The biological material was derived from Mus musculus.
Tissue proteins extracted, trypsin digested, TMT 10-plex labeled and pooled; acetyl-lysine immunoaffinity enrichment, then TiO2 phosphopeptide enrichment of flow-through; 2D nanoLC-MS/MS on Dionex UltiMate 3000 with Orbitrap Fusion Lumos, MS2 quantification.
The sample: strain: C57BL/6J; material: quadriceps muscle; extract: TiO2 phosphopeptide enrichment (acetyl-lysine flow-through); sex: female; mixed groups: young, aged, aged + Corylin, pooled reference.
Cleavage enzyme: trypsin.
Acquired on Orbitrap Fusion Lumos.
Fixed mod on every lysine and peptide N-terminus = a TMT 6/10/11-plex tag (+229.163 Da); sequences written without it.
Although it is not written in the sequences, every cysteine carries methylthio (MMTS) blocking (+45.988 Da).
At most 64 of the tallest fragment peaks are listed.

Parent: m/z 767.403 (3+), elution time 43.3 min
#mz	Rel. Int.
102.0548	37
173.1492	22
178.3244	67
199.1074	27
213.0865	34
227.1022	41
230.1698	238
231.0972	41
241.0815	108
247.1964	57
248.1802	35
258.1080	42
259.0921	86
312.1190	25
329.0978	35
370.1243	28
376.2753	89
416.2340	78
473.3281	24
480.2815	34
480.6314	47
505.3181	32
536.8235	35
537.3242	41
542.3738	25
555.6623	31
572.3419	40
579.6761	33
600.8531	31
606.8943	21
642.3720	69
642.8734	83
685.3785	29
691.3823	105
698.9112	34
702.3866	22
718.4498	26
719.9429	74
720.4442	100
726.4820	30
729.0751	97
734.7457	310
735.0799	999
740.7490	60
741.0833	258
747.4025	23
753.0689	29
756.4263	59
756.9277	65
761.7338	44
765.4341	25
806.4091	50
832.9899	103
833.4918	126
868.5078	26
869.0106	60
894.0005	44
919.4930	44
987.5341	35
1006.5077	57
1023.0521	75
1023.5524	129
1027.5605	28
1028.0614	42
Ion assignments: precursor-H3PO4^3 (734.75); whole tag (230.17); y4 (691.38); y1 (376.28); b9-H3PO4^2 iso1 (642.87); b2 (416.23); b9-H3PO4^2 (642.37); b11-H3PO4^2 iso1 (756.93); b11-H3PO4^2 (756.43); y5 (806.41); y6 (919.49); precursor-NH3^3 (761.73); y13-H3PO4^2 (894.00); b6^2 iso1 (537.32); b7^2 (572.34); immonium E (102.05); b6^2 (536.82); b10-H3PO4^2 (698.91); b5^2 (480.28); y2 (505.32); b8^2 (600.85)
Possible peptides:
- ADGKELAGT[+79.9663]LDGEEK	0.99
Chemical formula: C87[13C]12H166N20[15N]3O36P
Calculated monoisotopic mass: 2299.1917 Da
Intensity explained: 32%
Bond coverage: 10 of 14
Source protein: Pre-B-cell leukemia transcription factor-interacting protein 1 (Pbxip1, Q3TVI8)
Location: 47-61
Residues whose order the peaks leave open: A1-D2, G3-E5, G12-E13